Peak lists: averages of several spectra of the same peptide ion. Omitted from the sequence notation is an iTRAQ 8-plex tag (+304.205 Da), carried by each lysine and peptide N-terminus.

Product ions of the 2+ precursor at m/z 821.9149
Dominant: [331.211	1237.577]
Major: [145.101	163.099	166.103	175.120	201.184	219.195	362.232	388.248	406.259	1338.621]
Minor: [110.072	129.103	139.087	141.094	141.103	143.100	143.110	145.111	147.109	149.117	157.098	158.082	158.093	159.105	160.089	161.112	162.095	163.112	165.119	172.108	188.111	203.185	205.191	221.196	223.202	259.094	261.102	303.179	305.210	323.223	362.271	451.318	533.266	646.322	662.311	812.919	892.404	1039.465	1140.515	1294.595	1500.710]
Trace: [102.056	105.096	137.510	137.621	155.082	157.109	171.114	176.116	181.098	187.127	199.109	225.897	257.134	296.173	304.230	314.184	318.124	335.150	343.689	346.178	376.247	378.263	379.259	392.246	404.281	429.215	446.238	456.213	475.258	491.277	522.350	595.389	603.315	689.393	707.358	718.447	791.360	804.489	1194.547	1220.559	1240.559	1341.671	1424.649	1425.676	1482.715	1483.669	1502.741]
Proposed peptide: TPTFTEESDGVR
P(correct): 0.99
PTMs: only the fixed ones
Theoretical neutral mass: 1641.8153 Da
Bonds covered: 10 of 11
Protein match: UPF0381 protein YfcZ (yfcZ, P0AD33)
Location: 62-73
Order not shown by the fragments: G10-V11
Matched peaks:
imm E: 102.056
y1-H2O: 157.109
y1-NH3: 158.093
y1: 175.120
intact tag: 305.210
y3-NH3: 314.184
y3: 331.211
int PTF: 346.178
a1: 378.263
b1: 406.259
y4-NH3: 429.215
y4: 446.238
y5: 533.266
y6: 662.311
y7: 791.360
prec-H2O++: 812.919
y8: 892.404
y9: 1039.465
y10: 1140.515
y11-NH3: 1220.559
y11: 1237.577
b9-H2O: 1294.595

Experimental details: Species: Escherichia coli. Fragmented using HCD.